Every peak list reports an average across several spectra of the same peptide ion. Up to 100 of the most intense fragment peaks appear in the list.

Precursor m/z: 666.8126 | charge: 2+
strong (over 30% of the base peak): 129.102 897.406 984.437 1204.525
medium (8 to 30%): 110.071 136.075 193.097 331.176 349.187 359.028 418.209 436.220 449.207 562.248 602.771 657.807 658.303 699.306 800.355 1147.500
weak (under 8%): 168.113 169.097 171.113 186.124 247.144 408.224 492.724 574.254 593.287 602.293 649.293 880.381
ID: KGYSPTHREEE
Conf.: almost certain
Alternative assignments: none found
PTMs: none | Elemental formula: C56H85N17O21 | Theoretical neutral mass: 1331.6106 Da | Intensity explained: 84% | Bond coverage: 8 of 10 | Taxon: Homo sapiens | Residues the ladder does not order: R8-E10
Interpreted peaks: 897.406 = y7 | 1204.525 = y10 | 984.437 = y8 | 418.209 = b4-H2O | 1147.500 = y9 | 136.075 = Imm-Y | 699.306 = y5 | 658.303 = p-NH3²⁺ | 800.355 = y6 | 562.248 = y4 | 110.071 = Imm-H | 436.220 = b4 | 349.187 = b3 | 331.176 = b3-H2O | 657.807 = p-H2O²⁺ | 602.771 = y10²⁺ | 449.207 = y7²⁺ | 169.097 = b2-NH3 | 593.287 = b10²⁺ | 186.124 = b2 | 492.724 = y8²⁺ | 168.113 = b2-H2O | 880.381 = y7-NH3 | 574.254 = y9²⁺ | 408.224 = a4

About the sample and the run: This sample is of Homo sapiens origin. The technique used to fragment the peptides was HCD.